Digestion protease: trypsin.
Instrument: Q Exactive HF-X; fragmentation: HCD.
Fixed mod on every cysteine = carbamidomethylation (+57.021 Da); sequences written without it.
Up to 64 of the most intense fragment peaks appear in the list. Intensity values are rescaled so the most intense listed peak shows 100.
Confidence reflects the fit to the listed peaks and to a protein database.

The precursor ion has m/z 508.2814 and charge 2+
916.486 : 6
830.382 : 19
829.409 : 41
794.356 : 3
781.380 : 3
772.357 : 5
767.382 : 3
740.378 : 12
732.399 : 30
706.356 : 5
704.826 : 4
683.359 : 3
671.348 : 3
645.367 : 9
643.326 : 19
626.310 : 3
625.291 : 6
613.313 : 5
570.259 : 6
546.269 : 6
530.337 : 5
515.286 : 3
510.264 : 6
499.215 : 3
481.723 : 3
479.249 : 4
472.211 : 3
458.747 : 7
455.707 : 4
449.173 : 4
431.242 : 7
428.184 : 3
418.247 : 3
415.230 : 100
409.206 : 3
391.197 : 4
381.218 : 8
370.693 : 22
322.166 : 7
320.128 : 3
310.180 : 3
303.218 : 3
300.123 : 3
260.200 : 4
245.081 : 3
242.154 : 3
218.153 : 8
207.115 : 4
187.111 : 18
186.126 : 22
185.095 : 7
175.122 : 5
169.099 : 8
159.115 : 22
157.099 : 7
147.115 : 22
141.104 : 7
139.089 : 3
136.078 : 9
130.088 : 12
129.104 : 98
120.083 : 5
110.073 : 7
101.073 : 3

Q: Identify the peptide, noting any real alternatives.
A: VSPSDQAALK
Probability correct: 99%

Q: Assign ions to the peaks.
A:
ion	m/z
imm Q	101.073
y1-H2O	129.104
y1-NH3	130.088
y1	147.115
a2	159.115
b2-H2O	169.099
b2	187.111
y2	260.200
PSD internal	300.123
y8++	415.230
PSDQ internal	428.184
y9++	458.747
y5	530.337
PSDQAA internal	570.259
y6	645.367
y7	732.399
y9	916.486

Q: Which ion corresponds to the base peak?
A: For m/z 415.230, the assignment is y8++: the last 8 residues (PSDQAALK), charge 2+.